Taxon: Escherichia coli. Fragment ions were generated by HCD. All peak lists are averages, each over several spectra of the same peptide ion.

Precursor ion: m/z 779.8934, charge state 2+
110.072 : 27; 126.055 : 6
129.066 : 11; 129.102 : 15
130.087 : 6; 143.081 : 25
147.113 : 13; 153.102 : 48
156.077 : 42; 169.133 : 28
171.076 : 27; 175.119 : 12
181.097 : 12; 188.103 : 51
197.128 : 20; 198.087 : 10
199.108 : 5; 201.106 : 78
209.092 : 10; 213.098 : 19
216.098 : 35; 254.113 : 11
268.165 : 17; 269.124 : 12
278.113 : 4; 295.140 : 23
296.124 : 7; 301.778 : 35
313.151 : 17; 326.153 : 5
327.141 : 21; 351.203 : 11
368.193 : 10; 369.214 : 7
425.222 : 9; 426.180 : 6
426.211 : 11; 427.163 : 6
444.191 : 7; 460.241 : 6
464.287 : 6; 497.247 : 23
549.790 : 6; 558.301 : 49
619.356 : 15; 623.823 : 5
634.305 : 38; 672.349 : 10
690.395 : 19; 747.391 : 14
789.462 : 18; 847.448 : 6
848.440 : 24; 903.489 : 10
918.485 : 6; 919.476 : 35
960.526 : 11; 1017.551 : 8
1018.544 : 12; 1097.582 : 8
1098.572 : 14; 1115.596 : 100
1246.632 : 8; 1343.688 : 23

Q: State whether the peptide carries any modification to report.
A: Modifications to report: none.

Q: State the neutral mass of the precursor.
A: Subtract 1.00728 from the m/z and multiply the result by 2: 1557.772 Da.

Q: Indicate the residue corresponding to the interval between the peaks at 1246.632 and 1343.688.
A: Difference 97.056, in line with proline (P) (residue mass 97.053).

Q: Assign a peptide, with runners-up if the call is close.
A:
#1 NTPMPVATLHAVNGH | 0.99

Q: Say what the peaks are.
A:
mz,ion
110.072,Imm-H
156.077,y1
169.133,internal PV-CO
181.097,internal TP-H2O
188.103,a2
197.128,internal PV
198.087,b2-H2O
199.108,internal TP
213.098,y2
216.098,b2
268.165,internal PVA
295.140,b3-H2O
296.124,b3-NH3
313.151,b3
326.153,internal PMP
327.141,y3
369.214,internal PVAT
425.222,internal PMPV
426.180,b4-H2O
426.211,y4
427.163,b4-NH3
444.191,b4
460.241,y9²⁺
497.247,y5
549.790,y11-NH3²⁺
558.301,y11²⁺
619.356,internal PVATLH
623.823,y12²⁺
634.305,y6
672.349,y13²⁺
747.391,y7
848.440,y8
919.476,y9
1018.544,y10
1097.582,y11-H2O
1098.572,y11-NH3
1115.596,y11
1246.632,y12
1343.688,y13

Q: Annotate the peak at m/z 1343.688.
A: The signal at m/z 1343.688 is annotated y13: the last 13 residues (PMPVATLHAVNGH), charge 1+.